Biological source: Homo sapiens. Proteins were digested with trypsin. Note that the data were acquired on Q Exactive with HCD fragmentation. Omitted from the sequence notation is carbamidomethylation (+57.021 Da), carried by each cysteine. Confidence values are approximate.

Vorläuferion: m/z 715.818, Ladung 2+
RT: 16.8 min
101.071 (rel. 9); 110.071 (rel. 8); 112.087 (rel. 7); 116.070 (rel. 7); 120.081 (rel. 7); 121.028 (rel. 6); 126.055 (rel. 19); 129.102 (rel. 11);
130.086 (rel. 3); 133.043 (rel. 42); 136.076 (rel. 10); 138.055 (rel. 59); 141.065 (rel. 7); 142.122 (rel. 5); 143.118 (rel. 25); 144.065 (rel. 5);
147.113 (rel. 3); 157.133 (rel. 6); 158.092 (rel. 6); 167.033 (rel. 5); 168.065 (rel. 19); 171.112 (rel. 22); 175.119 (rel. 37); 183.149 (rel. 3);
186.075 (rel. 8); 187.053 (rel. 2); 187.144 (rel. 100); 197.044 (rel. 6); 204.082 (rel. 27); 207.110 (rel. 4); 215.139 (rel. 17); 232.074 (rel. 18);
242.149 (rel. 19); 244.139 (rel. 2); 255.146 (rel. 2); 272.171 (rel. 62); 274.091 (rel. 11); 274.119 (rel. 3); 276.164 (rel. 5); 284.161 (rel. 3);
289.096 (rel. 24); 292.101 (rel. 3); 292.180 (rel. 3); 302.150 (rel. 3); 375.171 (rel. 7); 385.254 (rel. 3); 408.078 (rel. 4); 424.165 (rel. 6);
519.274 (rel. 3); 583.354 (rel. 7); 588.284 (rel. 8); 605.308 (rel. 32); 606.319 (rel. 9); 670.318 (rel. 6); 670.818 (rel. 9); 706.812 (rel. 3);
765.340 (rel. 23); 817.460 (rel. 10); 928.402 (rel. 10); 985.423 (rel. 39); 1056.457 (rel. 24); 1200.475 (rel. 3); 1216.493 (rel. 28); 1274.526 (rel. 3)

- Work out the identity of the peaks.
  R-NH3 immonium (112.087), C(cam) immonium (133.043), Y immonium (136.076), y1-NH3+ (158.092), y1+ (175.119), a2+ (187.144), b2+ (215.139), y2+ (276.164), internal CAG (289.096), b3+ (375.171), y5-NH3+ (588.284), y5+ (605.308), p-H2O++ (706.812), y6+ (765.340), y7+ (928.402), y8+ (985.423), y9+ (1056.457), y10+ (1216.493)

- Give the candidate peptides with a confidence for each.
  TICAGYCPTMTR [0.99]

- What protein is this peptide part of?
  Choriogonadotropin subunit beta variant 1 (CGB1, A6NKQ9), residues 82 to 93 (shared; other genes: 3).